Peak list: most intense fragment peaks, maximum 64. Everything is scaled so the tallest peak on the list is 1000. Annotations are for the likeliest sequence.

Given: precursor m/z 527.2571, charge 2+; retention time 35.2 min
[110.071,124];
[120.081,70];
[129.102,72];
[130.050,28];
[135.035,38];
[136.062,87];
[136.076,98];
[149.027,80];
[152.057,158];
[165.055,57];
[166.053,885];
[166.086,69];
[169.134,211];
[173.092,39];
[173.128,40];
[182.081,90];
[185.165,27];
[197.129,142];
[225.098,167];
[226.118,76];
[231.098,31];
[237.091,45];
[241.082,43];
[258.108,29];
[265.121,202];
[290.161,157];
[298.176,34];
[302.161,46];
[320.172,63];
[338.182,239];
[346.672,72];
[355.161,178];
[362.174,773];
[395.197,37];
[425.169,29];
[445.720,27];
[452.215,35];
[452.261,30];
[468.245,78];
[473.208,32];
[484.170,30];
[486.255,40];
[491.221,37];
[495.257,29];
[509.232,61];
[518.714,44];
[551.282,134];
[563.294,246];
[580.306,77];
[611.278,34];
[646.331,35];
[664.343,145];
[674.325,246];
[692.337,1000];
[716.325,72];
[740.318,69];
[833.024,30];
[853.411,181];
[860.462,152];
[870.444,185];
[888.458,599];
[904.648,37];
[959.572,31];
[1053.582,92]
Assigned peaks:
166.053: y1 +M[Oxidation]
265.121: y2 +V
362.174: y3 +P
491.221: y4 +E
716.325: y6 +PQ
225.098: b2 +HS
338.182: b3 +L
563.294: b5 +PQ
692.337: b6 +E
346.672: b6++
395.197: b7++ +P
888.458: b8 +V
298.176: y3-CH4SO
473.208: y4-H2O
320.172: b3-H2O
674.325: b6-H2O
870.444: b8-H2O
664.343: a6
860.462: a8
495.257: precursor-CH4SO++
169.134: internal-PV-CO
197.129: internal-PV
226.118: internal-PQ
258.108: internal-QE
355.161: internal-PQE
452.215: internal-PQEP
468.245: internal-LPQE
551.282: internal-PQEPV
110.071: imm. H
Shortlist:
1. HSLPQEPVM[Oxidation] (prob. 0.99)
Formula: C45H72N12O15S
Precursor error: +3.4 ppm
Matched intensity: 75%
Bonds covered: 6 of 8
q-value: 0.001
Taxon: Homo sapiens

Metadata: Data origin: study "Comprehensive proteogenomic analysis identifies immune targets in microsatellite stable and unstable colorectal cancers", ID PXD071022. The analysed material came from Homo sapiens. The sample: material: primary tumor tissue (rectum); clinical group: rectum adenocarcinoma; extract: HLA class I peptides (W6/32 immunoprecipitation). Measurement was carried out with no protease digestion. Note that the instrument was Orbitrap Ascend.